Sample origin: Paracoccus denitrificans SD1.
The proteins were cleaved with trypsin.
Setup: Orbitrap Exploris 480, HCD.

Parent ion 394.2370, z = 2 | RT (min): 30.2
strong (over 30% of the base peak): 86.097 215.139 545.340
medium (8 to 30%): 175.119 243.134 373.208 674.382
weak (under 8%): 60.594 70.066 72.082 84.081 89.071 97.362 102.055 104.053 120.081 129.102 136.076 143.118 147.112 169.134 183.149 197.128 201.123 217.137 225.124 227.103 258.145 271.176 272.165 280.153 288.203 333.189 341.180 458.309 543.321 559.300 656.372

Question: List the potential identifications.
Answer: LESGILR (almost certain)

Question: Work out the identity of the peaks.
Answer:
m/z 175.12: y1
m/z 288.20: y2
m/z 458.31: y4
m/z 545.34: y5
m/z 674.38: y6
m/z 243.13: b2
m/z 271.18: y2-NH3
m/z 656.37: y6-H2O
m/z 225.12: b2-H2O
m/z 215.14: a2
m/z 258.15: internal SGI
m/z 86.10: immonium L/I
m/z 102.06: immonium E

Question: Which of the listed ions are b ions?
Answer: b2.

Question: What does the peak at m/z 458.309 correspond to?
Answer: m/z: 458.309 | Ion: y4 | Description: the last 4 residues (GILR), charge 1+

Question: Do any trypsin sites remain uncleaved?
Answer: It has none.